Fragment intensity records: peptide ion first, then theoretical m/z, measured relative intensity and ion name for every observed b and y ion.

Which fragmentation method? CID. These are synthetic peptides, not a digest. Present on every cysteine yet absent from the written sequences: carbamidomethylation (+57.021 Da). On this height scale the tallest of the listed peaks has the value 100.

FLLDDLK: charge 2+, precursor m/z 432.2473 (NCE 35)
260.197; 17 "y2" / 261.160; 40 "b2" / 374.244; 4 "b3" / 375.224; 2 "y3" / 489.271; 1 "b4" /
490.251; 9 "y4" / 603.335; 100 "y5" / 604.298; 41 "b5" / 716.419; 5 "y6" / 717.382; 2 "b6"

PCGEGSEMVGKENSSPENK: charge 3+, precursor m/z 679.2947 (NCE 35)
244.129; 3 "y4++" / 258.091; 9 "b2" / 261.156; 10 "y2" / 315.112; 2 "b3" / 444.155; 6 "b4" /
452.704; 1 "y8++" / 487.251; 16 "y4" / 501.176; 2 "b5" / 516.751; 4 "y9++" / 545.262; 11 "y10++" /
574.283; 5 "y5" / 588.208; 1 "b6" / 594.796; 5 "y11++" / 631.263; 5 "b12++" / 660.317; 9 "y12++" /
661.315; 10 "y6" / 717.251; 9 "b7" / 724.838; 1 "y13++" / 768.354; 3 "y14++" / 775.358; 12 "y7" /
796.865; 21 "y15++" / 848.291; 11 "b8" / 861.386; 6 "y16++" / 888.364; 13 "b17++" / 889.897; 100 "y17++" /
904.401; 17 "y8" / 945.386; 7 "b18++" / 947.360; 14 "b9" / 969.912; 44 "y18++" / 1004.381; 3 "b10" /
1032.496; 3 "y9" / 1089.517; 13 "y10" / 1132.476; 2 "b11" / 1188.585; 2 "y11" / 1319.626; 1 "y12"

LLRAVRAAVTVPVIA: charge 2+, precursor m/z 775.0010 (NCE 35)
383.277; 6 "b3" / 390.764; 1 "b7++" / 399.260; 14 "y4" / 426.282; 3 "b8++" / 454.314; 4 "b4" /
475.817; 4 "b9++" / 498.329; 1 "y5" / 526.340; 22 "b10++" / 553.382; 2 "b5" / 575.875; 36 "b11++" /
624.401; 27 "b12++" / 661.917; 7 "y13++" / 673.935; 100 "b13++" / 709.483; 13 "b6" / 718.459; 5 "y14++" /
730.477; 98 "b14++" / 851.557; 2 "b8" / 950.626; 2 "b9" / 996.620; 3 "y10" / 1051.673; 2 "b10" /
1095.688; 4 "y11" / 1150.742; 14 "b11" / 1166.726; 15 "y12" / 1346.863; 2 "b13"

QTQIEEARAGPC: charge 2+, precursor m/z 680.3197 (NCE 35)
230.114; 16 "b2" / 276.101; 47 "y2" / 316.153; 2 "y6++" / 333.123; 17 "y3" / 358.172; 7 "b3" /
380.674; 1 "y7++" / 404.160; 29 "y4" / 445.195; 2 "y8++" / 471.256; 11 "b4" / 478.743; 2 "b8++" /
501.737; 4 "y9++" / 514.262; 3 "b9++" / 542.773; 10 "b10++" / 560.261; 50 "y5" / 565.767; 13 "y10++" /
591.299; 11 "b11++" / 600.299; 8 "b5" / 616.290; 19 "y11++" / 631.298; 53 "y6" / 729.341; 8 "b6" /
760.341; 68 "y7" / 800.378; 11 "b7" / 889.383; 100 "y8" / 956.480; 65 "b8" / 1002.467; 27 "y9" /
1027.517; 19 "b9" / 1084.538; 30 "b10" / 1130.526; 11 "y10" / 1231.574; 3 "y11"

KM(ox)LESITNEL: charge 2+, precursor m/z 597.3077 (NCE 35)
261.145; 4 "y2" / 375.187; 5 "y3" / 389.222; 3 "b3" / 467.239; 7 "b8++" / 476.235; 16 "y4" /
518.264; 25 "b4" / 531.760; 100 "b9++" / 589.319; 19 "y5" / 605.296; 2 "b5" / 676.351; 9 "y6" /
718.380; 26 "b6" / 805.394; 2 "y7" / 819.428; 13 "b7" / 933.471; 9 "b8" / 1062.514; 5 "b9"

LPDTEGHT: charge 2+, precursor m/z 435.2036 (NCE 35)
211.144; 7 "b2" / 314.146; 4 "y3" / 326.171; 4 "b3" / 330.135; 2 "y6++" / 375.674; 18 "b7++" /
378.662; 100 "y7++" / 427.219; 41 "b4" / 443.188; 2 "y4" / 544.236; 7 "y5" / 556.261; 3 "b5" /
613.283; 2 "b6" / 659.263; 20 "y6" / 750.342; 2 "b7" / 756.316; 16 "y7"

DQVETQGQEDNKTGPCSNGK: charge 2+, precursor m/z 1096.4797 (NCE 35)
343.161; 4 "b3" / 405.209; 2 "y4" / 472.204; 3 "b4" / 573.251; 8 "b5" / 662.293; 28 "y6" /
686.802; 1 "b12++" / 701.310; 9 "b6" / 719.314; 57 "y7" / 758.332; 3 "b7" / 820.362; 57 "y8" /
860.881; 31 "y16++" / 886.390; 5 "b8" / 925.403; 28 "y17++" / 937.895; 2 "b17++" / 948.457; 20 "y9" /
974.937; 32 "y18++" / 994.916; 10 "b18++" / 1015.433; 10 "b9" / 1023.427; 4 "b19++" / 1038.966; 23 "y19++" /
1062.500; 100 "y10" / 1130.460; 23 "b10" / 1177.527; 19 "y11" / 1306.569; 17 "y12" / 1372.598; 5 "b12" /
1434.628; 2 "y13" / 1473.645; 31 "b13" / 1491.649; 47 "y14" / 1530.667; 9 "b14" / 1619.708; 7 "y15" /
1720.755; 12 "y16" / 1849.798; 2 "y17" / 1874.782; 3 "b17" / 1948.866; 4 "y18" / 1988.825; 2 "b18"

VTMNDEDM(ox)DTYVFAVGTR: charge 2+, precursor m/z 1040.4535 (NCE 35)
333.188; 38 "y3" / 432.257; 26 "y4" / 446.207; 3 "b4" / 503.294; 40 "y5" / 561.234; 6 "b5" /
650.362; 100 "y6" / 690.276; 3 "b6" / 749.430; 48 "y7" / 760.340; 1 "y13++" / 805.303; 6 "b7" /
817.854; 1 "y14++" / 874.875; 9 "y15++" / 912.494; 29 "y8" / 940.396; 24 "y16++" / 952.339; 3 "b8" /
990.919; 8 "y17++" / 1013.541; 20 "y9" / 1067.366; 8 "b9" / 1128.568; 11 "y10" / 1168.413; 6 "b10" /
1275.604; 15 "y11" / 1331.477; 12 "b11" / 1390.631; 20 "y12" / 1430.545; 24 "b12" / 1519.673; 9 "y13" /
1577.613; 12 "b13" / 1634.700; 6 "y14" / 1648.651; 7 "b14" / 1747.719; 19 "b15" / 1748.743; 26 "y15" /
1905.788; 1 "b17"

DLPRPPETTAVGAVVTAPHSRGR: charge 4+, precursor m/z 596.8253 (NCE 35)
229.118; 3 "b2" / 390.715; 1 "y7++" / 436.249; 1 "y13+++" / 441.239; 1 "y8++" / 490.773; 3 "y9++" /
504.261; 2 "b9++" / 540.307; 21 "y10++" / 570.308; 1 "y17+++" / 575.826; 4 "y11++" / 589.314; 6 "b11++" /
604.336; 6 "y12++" / 635.010; 2 "y19+++" / 653.871; 10 "y13++" / 689.389; 3 "y14++" / 702.878; 2 "b14++" /
719.394; 100 "y21+++"

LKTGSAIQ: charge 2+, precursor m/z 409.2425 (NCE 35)
147.076; 30 "y1" / 200.631; 10 "b4++" / 242.186; 36 "b2" / 260.160; 9 "y2" / 331.198; 10 "y3" /
336.208; 6 "b7++" / 343.234; 6 "b3" / 352.701; 3 "y7++" / 400.255; 100 "b4" / 418.230; 3 "y4" /
475.251; 4 "y5" / 487.287; 6 "b5" / 558.325; 9 "b6" / 576.299; 74 "y6" / 671.409; 62 "b7" /
704.394; 6 "y7"